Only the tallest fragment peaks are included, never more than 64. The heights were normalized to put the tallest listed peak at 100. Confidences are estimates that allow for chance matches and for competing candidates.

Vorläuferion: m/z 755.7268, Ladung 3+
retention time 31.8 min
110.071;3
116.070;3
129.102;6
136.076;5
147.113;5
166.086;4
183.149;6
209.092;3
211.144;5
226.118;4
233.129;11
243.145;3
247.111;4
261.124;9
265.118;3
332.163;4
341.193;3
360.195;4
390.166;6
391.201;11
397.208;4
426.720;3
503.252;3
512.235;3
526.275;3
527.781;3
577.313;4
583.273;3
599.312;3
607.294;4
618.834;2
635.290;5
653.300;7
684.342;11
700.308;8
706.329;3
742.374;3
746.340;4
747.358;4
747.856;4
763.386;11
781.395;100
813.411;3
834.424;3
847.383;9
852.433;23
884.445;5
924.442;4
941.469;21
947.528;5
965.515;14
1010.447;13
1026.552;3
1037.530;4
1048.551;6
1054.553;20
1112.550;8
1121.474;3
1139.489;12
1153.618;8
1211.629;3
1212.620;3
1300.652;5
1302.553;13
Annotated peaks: 781.395 y8, 852.433 y9, 941.469 b9, 1054.553 b10, 965.515 y10, 763.386 y8-H2O, 391.201 y8²⁺, 684.342 y7, 261.124 internal M[Oxidation]L, 1153.618 b11, 1112.550 y11, 129.102 y1-H2O, 1048.551 y11-CH4SO, 884.445 b8, 147.113 y1, 1300.652 b12, 247.111 internal VM[Oxidation], 360.195 internal IVM[Oxidation], 924.442 b9-NH3, 226.118 b2-NH3, 332.163 internal M[Oxidation]LA, 1037.530 b10-NH3, 577.313 b11²⁺, 526.275 y5, 834.424 y9-H2O, 527.781 b10²⁺, 1026.552 a10, 341.193 y3, 742.374 b6, 813.411 b7, 110.071 immonium H, 243.145 b2, 599.312 b5, 1211.629 y12, 426.720 y9²⁺
Leading candidate: NKENLE[Methyl]AAGIVM[Oxidation]LAPGTGQGHK, favoured; else NKE[Methyl]NLEAAGIVM[Oxidation]LAPGTGQGHK, outside chance
Precursor neutral mass: 2264.159 Da

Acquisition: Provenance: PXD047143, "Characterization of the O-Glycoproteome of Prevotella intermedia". The biological material was derived from Prevotella intermedia ATCC 25611 = DSM 20706. Sample details: strain: ATCC 25611. Digestion was done with trypsin. Measurements were performed with Orbitrap Fusion Lumos as the instrument.